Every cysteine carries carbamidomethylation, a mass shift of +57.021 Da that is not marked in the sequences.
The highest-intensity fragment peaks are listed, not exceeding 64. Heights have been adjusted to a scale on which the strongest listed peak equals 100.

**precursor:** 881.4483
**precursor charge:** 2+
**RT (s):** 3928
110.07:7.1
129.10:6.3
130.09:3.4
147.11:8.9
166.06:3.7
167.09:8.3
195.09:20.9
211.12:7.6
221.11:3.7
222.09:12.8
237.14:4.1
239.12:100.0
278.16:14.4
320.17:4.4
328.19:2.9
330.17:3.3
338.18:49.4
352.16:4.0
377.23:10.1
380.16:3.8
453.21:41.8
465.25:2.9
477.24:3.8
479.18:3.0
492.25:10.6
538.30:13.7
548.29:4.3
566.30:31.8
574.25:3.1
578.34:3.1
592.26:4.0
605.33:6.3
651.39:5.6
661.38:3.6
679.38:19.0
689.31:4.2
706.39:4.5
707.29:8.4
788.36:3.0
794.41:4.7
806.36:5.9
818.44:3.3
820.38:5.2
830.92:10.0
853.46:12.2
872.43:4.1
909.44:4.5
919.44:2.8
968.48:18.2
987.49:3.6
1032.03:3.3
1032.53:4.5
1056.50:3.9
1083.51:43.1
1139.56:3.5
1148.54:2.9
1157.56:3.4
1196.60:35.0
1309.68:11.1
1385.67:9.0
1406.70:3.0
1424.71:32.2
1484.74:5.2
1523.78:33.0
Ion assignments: y1 +K 147.11 | y2 +M 278.16 | y3 +V 377.23 | y4 +D 492.25 | y5 +L 605.33 | y6 +T 706.39 | y7 +F 853.46 | y8 +D 968.48 | y9 +N(+0.98) 1083.51 | y10 +L 1196.60 | y11 +I 1309.68 | y12 +D 1424.71 | y13 +V 1523.78 | y14^2 +H 830.92 | b2 +TH 239.12 | b3 +V 338.18 | b4 +D 453.21 | b5 +I 566.30 | b6 +L 679.38 | b7 +N(+0.98) 794.41 | b8 +D 909.44 | b9 +F 1056.50 | b10 +T 1157.56 | b12 +LD 1385.67 | b13 +V 1484.74 | y1-H2O 129.10 | y1-NH3 130.09 | y12-H2O 1406.70 | b2-H2O 221.11 | b3-H2O 320.17 | b5-H2O 548.29 | b6-H2O 661.38 | a2 211.12 | a5 538.30 | a6 651.39 | int HV 237.14 | int VDI 328.19 | int TLD 330.17 | int HVD 352.16 | int HVDI 465.25 | int DFTL 477.24 | int N(+0.98)DFT 479.18 | H immonium 110.07
Sequence: THVDILN(+0.98)DFTLDVMK, 99%
Modified residues: deamidation on N7; Chemical formula: C78H124N18O26S; From protein: Uridine 5'-monophosphate synthase (UMPS, P11172); Residues: 282-296; Organism: Homo sapiens; Measured neutral mass: 1760.882 Da

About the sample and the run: Derived from Homo sapiens. The peptides result from digestion with trypsin. Peptide fragmentation: HCD.